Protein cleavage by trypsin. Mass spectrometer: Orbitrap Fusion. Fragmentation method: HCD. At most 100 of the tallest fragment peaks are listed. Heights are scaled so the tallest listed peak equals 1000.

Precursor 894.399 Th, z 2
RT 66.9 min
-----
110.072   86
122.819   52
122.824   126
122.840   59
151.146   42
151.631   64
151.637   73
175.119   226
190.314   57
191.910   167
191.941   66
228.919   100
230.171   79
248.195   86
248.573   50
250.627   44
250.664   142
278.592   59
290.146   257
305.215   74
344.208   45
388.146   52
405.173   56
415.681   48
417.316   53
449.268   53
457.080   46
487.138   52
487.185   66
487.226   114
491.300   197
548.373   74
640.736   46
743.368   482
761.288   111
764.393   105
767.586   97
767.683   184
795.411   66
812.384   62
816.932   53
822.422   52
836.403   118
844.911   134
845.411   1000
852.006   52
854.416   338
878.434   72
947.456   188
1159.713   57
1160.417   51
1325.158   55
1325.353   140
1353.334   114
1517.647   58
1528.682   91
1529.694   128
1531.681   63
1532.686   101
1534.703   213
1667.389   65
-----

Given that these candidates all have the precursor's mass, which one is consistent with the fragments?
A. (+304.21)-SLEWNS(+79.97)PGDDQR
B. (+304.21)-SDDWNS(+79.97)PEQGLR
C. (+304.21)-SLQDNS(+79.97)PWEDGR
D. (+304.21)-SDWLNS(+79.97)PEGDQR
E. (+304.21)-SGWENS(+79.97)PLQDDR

E

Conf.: 0.99
Assignments:
175.119 → y1
290.146 → y2
405.173 → y3
743.368 → y6
449.268 → b2
764.393 → b4
878.434 → b5
388.146 → y3-NH3
812.384 → y7-H3PO4
947.456 → b6-H3PO4
845.411 → prec-H3PO4²⁺
305.215 → whole tag